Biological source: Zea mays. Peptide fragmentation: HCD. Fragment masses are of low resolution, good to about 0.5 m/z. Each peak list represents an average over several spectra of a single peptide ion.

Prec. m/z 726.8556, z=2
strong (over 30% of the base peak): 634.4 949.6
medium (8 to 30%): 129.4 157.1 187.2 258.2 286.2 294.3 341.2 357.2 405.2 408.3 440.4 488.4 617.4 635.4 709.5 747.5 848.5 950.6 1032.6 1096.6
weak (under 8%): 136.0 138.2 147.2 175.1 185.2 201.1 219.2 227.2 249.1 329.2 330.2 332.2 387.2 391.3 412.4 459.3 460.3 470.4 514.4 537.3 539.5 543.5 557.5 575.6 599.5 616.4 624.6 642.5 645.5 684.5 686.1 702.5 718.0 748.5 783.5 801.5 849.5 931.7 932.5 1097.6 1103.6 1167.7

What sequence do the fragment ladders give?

The precursor appears at m/z 726.8556 with charge 2+; its neutral mass is 1451.697 Da.

y ladder as read from the C-terminus, with water plus a proton (19.018) as the base:
y1 147.2: +128.2 = K/Q
y2 294.3: +147.1 = F
y3 408.3: +114.0 = N
y4 537.3: +129.0 = E
y5 634.4: +97.1 = P
y6 747.5: +113.1 = L/I
y7 848.5: +101.0 = T
y8 949.6: +101.1 = T
y9 1096.6: +147.0 = a gap consistent with F, or M(+15.99)
y10 1167.7: +71.1 = A
MH+ minus the last y ion: 285.0 = a mass that would fit E + R, or V + W

b series, N-terminal end first, starting from the mass of a proton (1.007):
b? 157.1: +156.1 = a mass that would fit R, or G + V
b? 286.2: +129.1 = E
b? 357.2: +71.0 = A

Partial sequence: {156.1}EA{147.0}TTLPENF(K/Q). L stands for leucine or isoleucine, which have the same mass.

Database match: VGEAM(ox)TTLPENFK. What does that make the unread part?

VG weighs 156.090, for the gap of 156.1.
M(ox) weighs 147.035, for the gap of 147.0.
Whole peptide: calculated 1451.697 Da, measured 1451.697.

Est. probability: 0.99
Explained peaks: 147.2 y1, 294.3 y2, 408.3 y3, 537.3 y4, 634.4 y5, 747.5 y6, 848.5 y7, 949.6 y8, 1096.6 y9, 1167.7 y10, 157.1 b2, 286.2 b3, 357.2 b4, 391.3 y3-NH3, 616.4 y5-H2O, 617.4 y5-NH3, 932.5 y8-NH3, 801.5 b8-H2O, 258.2 a3, 329.2 a4, 718.0 precursor-H2O 2+, 635.4 y5 isotope, 748.5 y6 isotope, 849.5 y7 isotope, 950.6 y8 isotope, 1097.6 y9 isotope